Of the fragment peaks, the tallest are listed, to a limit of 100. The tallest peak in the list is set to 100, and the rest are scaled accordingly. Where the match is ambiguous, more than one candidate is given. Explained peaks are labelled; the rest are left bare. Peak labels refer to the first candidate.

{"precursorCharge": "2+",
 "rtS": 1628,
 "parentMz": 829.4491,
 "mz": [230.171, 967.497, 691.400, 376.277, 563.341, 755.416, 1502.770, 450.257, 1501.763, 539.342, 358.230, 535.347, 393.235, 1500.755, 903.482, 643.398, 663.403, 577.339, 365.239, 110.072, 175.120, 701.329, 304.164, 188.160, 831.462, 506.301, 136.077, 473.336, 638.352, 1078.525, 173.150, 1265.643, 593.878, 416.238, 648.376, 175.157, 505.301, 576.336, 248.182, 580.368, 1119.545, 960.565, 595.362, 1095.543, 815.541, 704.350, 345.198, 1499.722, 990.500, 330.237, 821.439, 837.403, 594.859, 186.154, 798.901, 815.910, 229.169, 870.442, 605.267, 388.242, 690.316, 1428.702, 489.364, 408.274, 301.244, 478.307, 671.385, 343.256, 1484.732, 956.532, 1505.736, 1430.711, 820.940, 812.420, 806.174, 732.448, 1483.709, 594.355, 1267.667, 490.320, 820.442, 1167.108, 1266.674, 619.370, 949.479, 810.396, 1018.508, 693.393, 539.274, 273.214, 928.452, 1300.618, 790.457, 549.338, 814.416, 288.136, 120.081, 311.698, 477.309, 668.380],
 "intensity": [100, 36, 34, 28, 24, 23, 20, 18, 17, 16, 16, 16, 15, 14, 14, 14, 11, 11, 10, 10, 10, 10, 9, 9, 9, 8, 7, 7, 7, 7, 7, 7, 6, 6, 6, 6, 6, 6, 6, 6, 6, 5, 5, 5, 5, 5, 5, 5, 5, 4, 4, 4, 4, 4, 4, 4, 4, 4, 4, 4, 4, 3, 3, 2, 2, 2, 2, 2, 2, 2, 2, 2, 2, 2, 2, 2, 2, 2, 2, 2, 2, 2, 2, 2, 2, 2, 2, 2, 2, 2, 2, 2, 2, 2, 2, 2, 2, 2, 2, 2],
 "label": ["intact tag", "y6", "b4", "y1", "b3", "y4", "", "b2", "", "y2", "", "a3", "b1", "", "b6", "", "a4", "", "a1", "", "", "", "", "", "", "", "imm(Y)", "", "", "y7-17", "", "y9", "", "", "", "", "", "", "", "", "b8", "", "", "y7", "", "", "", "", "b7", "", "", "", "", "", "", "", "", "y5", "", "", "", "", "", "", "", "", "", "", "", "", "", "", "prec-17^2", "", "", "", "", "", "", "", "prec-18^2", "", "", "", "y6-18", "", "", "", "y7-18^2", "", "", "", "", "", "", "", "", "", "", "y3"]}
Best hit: (tmt)-YGLQPDSEYK(tmt)
Probability: 99%
Calculated monoisotopic mass: 1656.8765 Da
Share of listed intensity explained: 52%
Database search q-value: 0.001
Source protein: Collagen alpha-1(XIV) chain (COL14A1, Q05707)
Location: 975-984
Organism: Homo sapiens

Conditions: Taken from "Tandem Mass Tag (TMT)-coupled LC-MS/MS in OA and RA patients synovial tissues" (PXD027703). This sample is of Homo sapiens origin. Recorded for this sample: run type: fraction series; material: synovial tissue; mixed groups: rheumatoid arthritis pools and osteoarthritis pools; extract: high pH reversed-phase peptide fraction. The protease used was trypsin. MS instrument: Q Exactive | fragmentation: HCD.